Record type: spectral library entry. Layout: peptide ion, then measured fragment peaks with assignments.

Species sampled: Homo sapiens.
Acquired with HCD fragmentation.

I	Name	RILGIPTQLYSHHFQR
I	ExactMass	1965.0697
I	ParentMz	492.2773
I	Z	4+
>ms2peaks
x=110.072 y=7 imm. H
x=120.082 y=3 imm. F
x=136.076 y=2 imm. Y
x=171.113 y=8 internal-LG
x=175.120 y=5 y1
x=181.098 y=3 internal-PT-H2O
x=199.109 y=7 internal-PT
x=209.104 y=3
x=214.635 y=13
x=230.114 y=3 internal-TQ
x=240.099 y=2
x=250.154 y=3
x=263.198 y=4
x=294.157 y=10 y4²⁺
x=303.178 y=3 y2
x=309.158 y=4 internal-PTQ-H2O
x=327.167 y=5 internal-PTQ
x=353.244 y=2
x=362.686 y=4 y5²⁺
x=400.201 y=3
x=406.205 y=5 y6²⁺
x=428.264 y=26
x=440.300 y=71 b4
x=442.888 y=4
x=450.248 y=10 y3
x=465.904 y=11
x=466.237 y=11
x=471.908 y=73 y11³⁺
x=482.695 y=4
x=483.207 y=2
x=483.517 y=4
x=483.770 y=4
x=484.019 y=5
x=487.782 y=35
x=488.025 y=40 precursor-NH3⁴⁺
x=488.778 y=4
x=499.300 y=10
x=525.390 y=30 a5
x=544.277 y=22 y8²⁺
x=553.385 y=100 b5
x=587.309 y=9 y4
x=599.303 y=10 y9-H2O²⁺
x=599.796 y=17 y9-NH3²⁺
x=608.306 y=19 y9²⁺
x=612.385 y=3
x=613.282 y=2
x=622.287 y=4
x=632.310 y=3
x=649.828 y=3 y10-H2O²⁺
x=650.323 y=3 y10-NH3²⁺
x=655.315 y=2
x=658.831 y=25 y10²⁺
x=663.823 y=29
x=669.823 y=3
x=678.829 y=11
x=698.353 y=10 y11-H2O²⁺
x=698.852 y=10 y11-NH3²⁺
x=707.358 y=42 y11²⁺
x=724.373 y=3 y5
x=735.369 y=2
x=751.483 y=3 b7
x=811.402 y=6 y6
x=879.552 y=3 b8
x=974.460 y=6 y7
//
ID confidence: almost certain